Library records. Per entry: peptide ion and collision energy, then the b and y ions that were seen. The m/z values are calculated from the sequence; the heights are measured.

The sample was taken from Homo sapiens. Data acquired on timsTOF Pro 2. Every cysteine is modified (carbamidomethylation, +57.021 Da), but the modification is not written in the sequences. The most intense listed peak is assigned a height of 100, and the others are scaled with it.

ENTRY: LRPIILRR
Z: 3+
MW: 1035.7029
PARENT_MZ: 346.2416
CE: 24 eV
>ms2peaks
m/z=384.27, I=80 <y6++>
m/z=444.30, I=17 <y3>
m/z=480.33, I=100 <b4>
m/z=557.39, I=93 <y4>
m/z=670.47, I=30 <y5>
END

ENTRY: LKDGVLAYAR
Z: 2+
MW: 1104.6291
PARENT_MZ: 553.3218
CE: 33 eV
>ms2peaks
m/z=246.16, I=39 <y2>
m/z=357.21, I=22 <b3>
m/z=409.22, I=13 <y3>
m/z=480.26, I=15 <y4>
m/z=593.34, I=99 <y5>
m/z=626.39, I=26 <b6>
m/z=692.41, I=20 <y6>
m/z=749.43, I=100 <y7>
m/z=864.46, I=62 <y8>
m/z=992.55, I=11 <y9>
END

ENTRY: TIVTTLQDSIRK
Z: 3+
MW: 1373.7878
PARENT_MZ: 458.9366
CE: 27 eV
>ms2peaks
m/z=430.25, I=19 <y7++>
m/z=480.78, I=41 <y8++>
m/z=503.33, I=9 <y4>
m/z=618.36, I=20 <y5>
m/z=746.42, I=12 <y6>
m/z=960.55, I=32 <y8>
m/z=1061.59, I=100 <y9>
END

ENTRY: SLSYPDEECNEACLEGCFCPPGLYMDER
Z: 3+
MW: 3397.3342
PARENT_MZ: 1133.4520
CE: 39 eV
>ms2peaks
m/z=304.16, I=36 <y2>
m/z=419.19, I=6 <y3>
m/z=451.22, I=20 <b4>
m/z=539.26, I=100 <y9++>
m/z=550.23, I=4 <y4>
m/z=619.27, I=11 <y10++>
m/z=663.30, I=20 <b6>
m/z=692.80, I=51 <y11++>
m/z=713.29, I=16 <y5>
m/z=792.34, I=34 <b7>
m/z=801.33, I=4 <y13++>
m/z=826.38, I=27 <y6>
m/z=921.38, I=12 <b8>
m/z=980.45, I=13 <y8>
m/z=1002.41, I=26 <y16++>
m/z=1037.93, I=20 <y17++>
m/z=1077.50, I=12 <y9>
m/z=1159.47, I=22 <y19++>
m/z=1237.53, I=19 <y10>
m/z=1324.50, I=5 <b11>
m/z=1384.60, I=10 <y11>
m/z=1395.54, I=5 <b12>
m/z=1426.04, I=5 <y23++>
m/z=1474.57, I=17 <y24++>
m/z=1555.57, I=9 <b13>
m/z=1599.62, I=11 <y26++>
m/z=1668.65, I=22 <b14>
END

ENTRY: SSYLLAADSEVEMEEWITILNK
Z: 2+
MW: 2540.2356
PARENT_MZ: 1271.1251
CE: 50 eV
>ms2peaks
m/z=374.24, I=71 <y3>
m/z=451.22, I=52 <b4>
m/z=588.37, I=91 <y5>
m/z=635.34, I=18 <b6>
m/z=701.46, I=100 <y6>
m/z=887.53, I=64 <y7>
m/z=1405.70, I=23 <y11>
m/z=1504.77, I=38 <y12>
END

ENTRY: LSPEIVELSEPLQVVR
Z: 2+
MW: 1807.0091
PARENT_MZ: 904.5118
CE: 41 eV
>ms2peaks
m/z=274.19, I=61 <y2>
m/z=373.26, I=13 <y3>
m/z=427.22, I=100 <b4>
m/z=540.30, I=62 <b5>
m/z=639.37, I=13 <b6>
m/z=711.45, I=57 <y6>
m/z=768.41, I=28 <b7>
m/z=840.49, I=89 <y7>
m/z=927.53, I=66 <y8>
m/z=968.53, I=38 <b9>
m/z=1040.61, I=77 <y9>
m/z=1169.65, I=68 <y10>
m/z=1268.72, I=72 <y11>
m/z=1381.80, I=28 <y12>
END

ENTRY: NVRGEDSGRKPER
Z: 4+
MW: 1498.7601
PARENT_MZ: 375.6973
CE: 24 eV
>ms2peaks
m/z=304.16, I=8 <y2>
m/z=336.16, I=21 <b6++>
m/z=370.22, I=44 <b3>
m/z=371.72, I=20 <y6++>
m/z=401.21, I=25 <y3>
m/z=415.24, I=47 <y7++>
m/z=427.24, I=64 <b4>
m/z=472.75, I=100 <y8++>
m/z=529.31, I=38 <y4>
m/z=537.27, I=22 <y9++>
m/z=556.28, I=44 <b5>
m/z=565.78, I=87 <y10++>
END

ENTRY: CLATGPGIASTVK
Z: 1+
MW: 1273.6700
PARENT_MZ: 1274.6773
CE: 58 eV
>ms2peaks
m/z=446.21, I=53 <b4>
m/z=503.23, I=28 <b5>
m/z=505.30, I=80 <y5>
m/z=675.40, I=30 <y7>
m/z=770.39, I=70 <b8>
m/z=772.46, I=100 <y8>
m/z=829.48, I=27 <y9>
m/z=841.42, I=55 <b9>
m/z=928.46, I=13 <b10>
m/z=930.53, I=26 <y10>
m/z=1029.50, I=53 <b11>
m/z=1128.57, I=33 <b12>
END

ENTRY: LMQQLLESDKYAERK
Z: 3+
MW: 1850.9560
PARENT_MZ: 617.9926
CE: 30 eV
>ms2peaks
m/z=245.13, I=65 <b2>
m/z=432.26, I=9 <y3>
m/z=498.76, I=80 <y8++>
m/z=501.25, I=10 <b4>
m/z=503.29, I=22 <y4>
m/z=563.28, I=62 <y9++>
m/z=593.81, I=100 <b10++>
m/z=619.82, I=66 <y10++>
m/z=666.36, I=78 <y5>
m/z=676.36, I=41 <y11++>
m/z=740.39, I=69 <y12++>
m/z=775.38, I=45 <b13++>
m/z=794.45, I=9 <y6>
m/z=804.42, I=63 <y13++>
m/z=869.94, I=9 <y14++>
m/z=909.48, I=9 <y7>
m/z=996.51, I=35 <y8>
m/z=1125.55, I=61 <y9>
m/z=1238.64, I=11 <y10>
m/z=1351.72, I=25 <y11>
m/z=1479.78, I=52 <y12>
END

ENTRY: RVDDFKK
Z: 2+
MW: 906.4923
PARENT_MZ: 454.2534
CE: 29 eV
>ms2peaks
m/z=256.18, I=16 <b2>
m/z=275.21, I=7 <y2>
m/z=371.20, I=92 <b3>
m/z=422.28, I=30 <y3>
m/z=486.23, I=100 <b4>
m/z=537.30, I=14 <y4>
m/z=633.30, I=62 <b5>
m/z=652.33, I=9 <y5>
m/z=751.40, I=9 <y6>
m/z=761.39, I=60 <b6>
END

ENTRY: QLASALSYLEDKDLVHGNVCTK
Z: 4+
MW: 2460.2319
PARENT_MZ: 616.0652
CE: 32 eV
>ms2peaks
m/z=313.19, I=88 <b3>
m/z=408.19, I=41 <y3>
m/z=507.26, I=100 <y4>
m/z=514.27, I=74 <y9++>
m/z=671.37, I=75 <b7>
m/z=678.32, I=15 <y6>
m/z=914.45, I=35 <y8>
m/z=1142.56, I=43 <y10>
END

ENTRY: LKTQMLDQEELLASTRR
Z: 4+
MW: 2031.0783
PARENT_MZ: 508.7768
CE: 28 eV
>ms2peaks
m/z=331.22, I=31 <y2>
m/z=408.76, I=13 <y7++>
m/z=537.80, I=64 <y9++>
m/z=544.28, I=100 <b9++>
m/z=590.34, I=73 <y5>
m/z=601.83, I=65 <y10++>
m/z=602.33, I=31 <b5>
m/z=659.34, I=56 <y11++>
m/z=703.42, I=14 <y6>
m/z=781.40, I=60 <y13++>
m/z=830.44, I=44 <b7>
m/z=958.50, I=64 <b8>
END